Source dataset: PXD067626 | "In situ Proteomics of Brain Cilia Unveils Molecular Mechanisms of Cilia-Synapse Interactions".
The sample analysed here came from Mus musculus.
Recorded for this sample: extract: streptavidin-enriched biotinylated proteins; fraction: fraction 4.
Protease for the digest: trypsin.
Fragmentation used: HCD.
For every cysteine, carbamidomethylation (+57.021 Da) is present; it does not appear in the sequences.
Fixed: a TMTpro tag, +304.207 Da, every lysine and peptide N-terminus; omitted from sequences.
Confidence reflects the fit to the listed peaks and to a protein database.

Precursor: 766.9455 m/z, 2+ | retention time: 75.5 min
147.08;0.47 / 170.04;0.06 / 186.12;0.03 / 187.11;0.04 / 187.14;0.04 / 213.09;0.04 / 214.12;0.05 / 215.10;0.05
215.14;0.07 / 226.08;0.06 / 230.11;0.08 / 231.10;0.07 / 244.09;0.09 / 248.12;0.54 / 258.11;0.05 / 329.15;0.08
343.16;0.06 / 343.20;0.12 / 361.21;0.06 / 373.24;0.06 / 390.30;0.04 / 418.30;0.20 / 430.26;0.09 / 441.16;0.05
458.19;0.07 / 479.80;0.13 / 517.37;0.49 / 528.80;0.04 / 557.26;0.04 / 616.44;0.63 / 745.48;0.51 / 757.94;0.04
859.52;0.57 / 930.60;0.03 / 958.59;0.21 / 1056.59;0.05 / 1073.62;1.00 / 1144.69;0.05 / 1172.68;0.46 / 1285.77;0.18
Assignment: LVVENVDVLTQ, 0.99
Chemical formula: C62[13C]7H118N14[15N]2O22 | Cleavages seen: 10 of 10 | Protein match: Nck-associated protein 1 (Nckap1, P28660) | Position in protein: 869-879 | Specificity: one end was not made by the enzyme | Order not shown by the fragments: none
Ions assigned: 147.08 = y1 | 248.12 = y2 | 361.21 = y3 | 418.30 = b1 | 517.37 = b2 | 616.44 = b3 | 745.48 = b4 | 859.52 = b5 | 958.59 = b6 | 1073.62 = b7 | 1172.68 = b8 | 1285.77 = b9 | 230.11 = y2-H2O | 231.10 = y2-NH3 | 343.20 = y3-H2O | 1056.59 = b7-NH3 | 390.30 = a1 | 930.60 = a6 | 1144.69 = a8 | 757.94 = parent-H2O 2+ | 186.12 = internal NV-CO | 187.11 = internal VD-CO | 187.14 = internal LT-CO | 214.12 = internal NV | 215.10 = internal VD | 215.14 = internal LT | 226.08 = internal EN-H2O | 244.09 = internal EN | 329.15 = internal NVD | 343.16 = internal VEN | 458.19 = internal ENVD